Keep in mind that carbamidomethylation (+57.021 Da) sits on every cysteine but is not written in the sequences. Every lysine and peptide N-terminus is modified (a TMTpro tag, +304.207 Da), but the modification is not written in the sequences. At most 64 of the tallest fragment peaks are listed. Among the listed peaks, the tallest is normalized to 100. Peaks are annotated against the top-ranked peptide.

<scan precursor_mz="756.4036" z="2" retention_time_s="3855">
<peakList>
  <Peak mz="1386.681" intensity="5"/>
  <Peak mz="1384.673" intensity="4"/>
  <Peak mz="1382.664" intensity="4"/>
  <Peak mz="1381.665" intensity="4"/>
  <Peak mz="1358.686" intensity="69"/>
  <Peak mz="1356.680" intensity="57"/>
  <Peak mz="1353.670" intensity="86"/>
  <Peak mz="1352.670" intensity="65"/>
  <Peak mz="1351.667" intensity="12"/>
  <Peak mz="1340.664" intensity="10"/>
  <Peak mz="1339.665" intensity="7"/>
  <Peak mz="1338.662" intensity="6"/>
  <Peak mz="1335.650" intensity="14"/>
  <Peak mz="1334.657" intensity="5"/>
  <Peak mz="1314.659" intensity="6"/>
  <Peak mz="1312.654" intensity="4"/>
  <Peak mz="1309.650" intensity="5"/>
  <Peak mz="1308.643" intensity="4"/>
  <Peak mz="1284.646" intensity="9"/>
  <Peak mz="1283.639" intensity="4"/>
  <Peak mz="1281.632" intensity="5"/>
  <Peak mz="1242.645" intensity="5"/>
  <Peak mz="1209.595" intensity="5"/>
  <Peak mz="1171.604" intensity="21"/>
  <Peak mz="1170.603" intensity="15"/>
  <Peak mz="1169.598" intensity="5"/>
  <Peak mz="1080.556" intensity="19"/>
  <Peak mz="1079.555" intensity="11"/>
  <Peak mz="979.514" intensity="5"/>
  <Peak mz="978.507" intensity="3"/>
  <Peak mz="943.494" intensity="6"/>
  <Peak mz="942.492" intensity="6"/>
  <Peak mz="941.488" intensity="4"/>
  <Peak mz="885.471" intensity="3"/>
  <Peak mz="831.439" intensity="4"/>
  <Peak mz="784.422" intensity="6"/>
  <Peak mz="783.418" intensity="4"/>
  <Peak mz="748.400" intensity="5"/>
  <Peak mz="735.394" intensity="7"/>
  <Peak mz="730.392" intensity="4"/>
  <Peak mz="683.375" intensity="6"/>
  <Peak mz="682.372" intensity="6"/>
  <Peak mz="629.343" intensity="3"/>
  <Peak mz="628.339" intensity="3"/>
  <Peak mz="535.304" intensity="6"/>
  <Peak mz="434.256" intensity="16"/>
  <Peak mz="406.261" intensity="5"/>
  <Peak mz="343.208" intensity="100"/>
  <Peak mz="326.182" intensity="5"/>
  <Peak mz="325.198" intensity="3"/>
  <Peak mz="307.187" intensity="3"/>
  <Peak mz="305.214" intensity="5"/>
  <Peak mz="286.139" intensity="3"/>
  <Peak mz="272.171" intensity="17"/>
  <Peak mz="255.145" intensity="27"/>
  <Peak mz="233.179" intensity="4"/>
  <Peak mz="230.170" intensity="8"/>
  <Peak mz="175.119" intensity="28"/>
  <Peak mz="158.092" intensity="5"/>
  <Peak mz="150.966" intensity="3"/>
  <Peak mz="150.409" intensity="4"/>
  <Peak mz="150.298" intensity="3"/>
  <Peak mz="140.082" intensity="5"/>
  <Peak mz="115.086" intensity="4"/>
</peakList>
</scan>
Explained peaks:
- y1, 175.119
- y2, 272.171
- y3, 343.208
- y6, 628.339
- b1, 434.256
- b2, 535.304
- b3, 682.372
- b4, 783.418
- b6, 941.488
- b8, 1169.598
- y1-NH3, 158.092
- y2-NH3, 255.145
- y3-H2O, 325.198
- y3-NH3, 326.182
- a1, 406.261
- internal-GLD, 286.139
- tag ion, 305.214
Top candidate: ETFTTGLDAPR (prob. 99%)
Mods: only the fixed ones
Monoisotopic mass: 1510.7952 Da
Precursor error: -1.7 ppm
Cleavages seen: 9 of 10
Protein match: Tenascin (TNC, P24821)
Precursor neutral mass: 1510.793 Da

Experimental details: Sample: Homo sapiens. The proteins were cleaved with trypsin. Mass spectrometer Orbitrap Exploris 480, fragmentation HCD.